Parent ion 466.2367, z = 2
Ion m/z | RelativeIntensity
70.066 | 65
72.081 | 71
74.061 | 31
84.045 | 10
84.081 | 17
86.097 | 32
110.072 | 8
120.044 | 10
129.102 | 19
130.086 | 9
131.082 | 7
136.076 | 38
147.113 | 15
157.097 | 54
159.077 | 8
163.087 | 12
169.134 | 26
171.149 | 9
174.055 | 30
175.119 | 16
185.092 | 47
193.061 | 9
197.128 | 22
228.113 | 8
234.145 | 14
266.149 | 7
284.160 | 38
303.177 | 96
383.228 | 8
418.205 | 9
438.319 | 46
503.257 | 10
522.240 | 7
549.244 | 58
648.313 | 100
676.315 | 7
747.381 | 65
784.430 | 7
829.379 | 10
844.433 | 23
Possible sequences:
  SPVVMDQR (high, 99%)
Mods: none | Chemical formula: C38H66N12O13S | Theoretical neutral mass: 930.4593 Da | Precursor error: -0.5 ppm | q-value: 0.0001 | Source protein: DUF432 domain-containing protein (NVIE_000120, A0A060HBN5) | Position in protein: 114-121 | Measured neutral mass: 930.459 Da
Matched peaks: 175.119 [y(1)], 303.177 [y(2)], 418.205 [y(3)], 549.244 [y(4)], 648.313 [y(5)], 747.381 [y(6)], 844.433 [y(7)], 185.092 [b(2)], 284.160 [b(3)], 383.228 [b(4)], 266.149 [b(3)-H2O], 157.097 [a(2)], 169.134 [int PV-CO], 197.128 [int PV], 70.066 [P immonium], 72.081 [V immonium], 84.045 [Q-NH3 immonium]

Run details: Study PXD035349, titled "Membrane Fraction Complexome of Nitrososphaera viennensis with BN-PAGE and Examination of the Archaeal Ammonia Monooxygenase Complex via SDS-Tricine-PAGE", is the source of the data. Species: Nitrososphaera viennensis EN76. enzyme=trypsin. Run on Q Exactive HF. Fragments with a clear isotope pattern were recalculated as singly charged ions.